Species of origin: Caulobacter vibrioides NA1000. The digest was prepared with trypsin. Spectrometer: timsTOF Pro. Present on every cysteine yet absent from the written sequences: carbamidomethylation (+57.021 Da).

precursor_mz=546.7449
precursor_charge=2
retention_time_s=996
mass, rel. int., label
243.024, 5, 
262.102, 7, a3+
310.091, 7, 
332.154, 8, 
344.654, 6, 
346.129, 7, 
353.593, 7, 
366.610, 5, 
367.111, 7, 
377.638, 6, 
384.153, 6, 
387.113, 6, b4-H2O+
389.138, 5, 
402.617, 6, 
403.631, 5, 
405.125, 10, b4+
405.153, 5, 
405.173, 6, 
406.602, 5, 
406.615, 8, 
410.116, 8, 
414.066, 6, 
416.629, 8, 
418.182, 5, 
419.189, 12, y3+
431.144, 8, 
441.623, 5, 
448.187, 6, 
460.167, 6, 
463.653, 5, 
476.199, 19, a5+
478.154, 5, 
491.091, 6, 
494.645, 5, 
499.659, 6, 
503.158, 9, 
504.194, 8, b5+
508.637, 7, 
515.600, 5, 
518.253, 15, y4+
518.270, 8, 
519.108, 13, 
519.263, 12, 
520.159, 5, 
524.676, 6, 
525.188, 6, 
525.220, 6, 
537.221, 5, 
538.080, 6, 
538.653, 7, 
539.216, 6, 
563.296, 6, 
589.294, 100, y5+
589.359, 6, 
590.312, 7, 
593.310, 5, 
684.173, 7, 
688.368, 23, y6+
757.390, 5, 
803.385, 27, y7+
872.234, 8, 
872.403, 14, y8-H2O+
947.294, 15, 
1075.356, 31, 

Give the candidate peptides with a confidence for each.
DSSDVAVEDR
Assignment confidence: very strong, 99%
Other contenders: none in contention

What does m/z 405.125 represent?
Identity of m/z 405.125: b4+ - the first 4 residues (DSSD), charge 1+.